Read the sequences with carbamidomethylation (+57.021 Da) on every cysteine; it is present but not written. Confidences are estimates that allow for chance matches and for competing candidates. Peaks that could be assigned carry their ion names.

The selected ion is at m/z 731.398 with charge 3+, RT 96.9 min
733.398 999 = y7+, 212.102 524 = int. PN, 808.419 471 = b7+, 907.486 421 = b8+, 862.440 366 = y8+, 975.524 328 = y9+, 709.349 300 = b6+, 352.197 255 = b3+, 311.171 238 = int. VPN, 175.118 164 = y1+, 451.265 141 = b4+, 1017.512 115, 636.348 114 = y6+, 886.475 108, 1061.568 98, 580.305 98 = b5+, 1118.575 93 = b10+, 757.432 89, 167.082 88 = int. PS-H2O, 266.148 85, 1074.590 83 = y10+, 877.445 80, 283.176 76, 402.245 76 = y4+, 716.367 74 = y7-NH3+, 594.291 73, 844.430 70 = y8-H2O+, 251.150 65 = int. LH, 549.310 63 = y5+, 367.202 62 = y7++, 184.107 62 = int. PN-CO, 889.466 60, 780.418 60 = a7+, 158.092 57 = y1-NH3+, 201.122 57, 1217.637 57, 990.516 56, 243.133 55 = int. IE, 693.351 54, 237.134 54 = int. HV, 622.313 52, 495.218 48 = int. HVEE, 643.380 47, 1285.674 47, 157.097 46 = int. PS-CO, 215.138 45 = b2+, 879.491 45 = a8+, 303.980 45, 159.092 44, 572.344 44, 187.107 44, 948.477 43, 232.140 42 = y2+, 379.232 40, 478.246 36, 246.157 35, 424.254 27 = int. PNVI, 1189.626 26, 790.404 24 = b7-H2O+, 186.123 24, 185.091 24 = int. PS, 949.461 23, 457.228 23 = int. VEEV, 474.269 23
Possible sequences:
* TLHVEEVVPNVIEPSFGLGR	secure, 99%
Modified residues: none
Formula: C99H158N26O30
Theoretical neutral mass: 2191.1637 Da
Share of listed intensity explained: 78%
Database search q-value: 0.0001

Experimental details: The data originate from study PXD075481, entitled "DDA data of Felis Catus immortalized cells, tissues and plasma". Sample source (organism): Felis catus. Sample details: material: brain tissue; health: healthy. Proteins were subjected to digestion with trypsin. Tandem mass spectra were obtained on Q Exactive HF by means of HCD fragmentation.